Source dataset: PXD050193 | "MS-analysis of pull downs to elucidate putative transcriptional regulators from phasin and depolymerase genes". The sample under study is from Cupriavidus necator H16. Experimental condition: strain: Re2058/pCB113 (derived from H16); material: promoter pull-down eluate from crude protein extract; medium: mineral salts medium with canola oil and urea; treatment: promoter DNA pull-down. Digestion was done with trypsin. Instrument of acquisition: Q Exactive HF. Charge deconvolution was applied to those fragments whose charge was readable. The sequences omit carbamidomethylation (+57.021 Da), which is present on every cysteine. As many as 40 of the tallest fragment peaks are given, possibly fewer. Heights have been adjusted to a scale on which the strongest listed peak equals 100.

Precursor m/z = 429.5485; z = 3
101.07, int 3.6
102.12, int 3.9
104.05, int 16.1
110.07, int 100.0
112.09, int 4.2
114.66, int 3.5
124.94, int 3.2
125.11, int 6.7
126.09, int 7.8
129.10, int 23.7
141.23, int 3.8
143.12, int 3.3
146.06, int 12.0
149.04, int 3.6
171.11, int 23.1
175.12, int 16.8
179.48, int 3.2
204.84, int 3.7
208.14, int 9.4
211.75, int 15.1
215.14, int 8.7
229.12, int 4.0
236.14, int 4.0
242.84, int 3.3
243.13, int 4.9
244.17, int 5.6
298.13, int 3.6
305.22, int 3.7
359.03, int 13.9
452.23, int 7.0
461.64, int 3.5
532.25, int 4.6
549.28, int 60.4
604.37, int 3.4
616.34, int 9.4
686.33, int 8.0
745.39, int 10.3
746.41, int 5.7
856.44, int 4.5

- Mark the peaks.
  175.12 (y1); 452.23 (y3); 549.28 (y4); 686.33 (y5); 856.44 (y7); 532.25 (y4-17); 146.06 (a1); 143.12 (internal GI-28); 171.11 (internal GI); 104.05 (imm(M)); 110.07 (imm(H)); 112.09 (imm(R-17))

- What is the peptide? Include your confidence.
  [Acetyl]-MKEGIHPNYR 0.98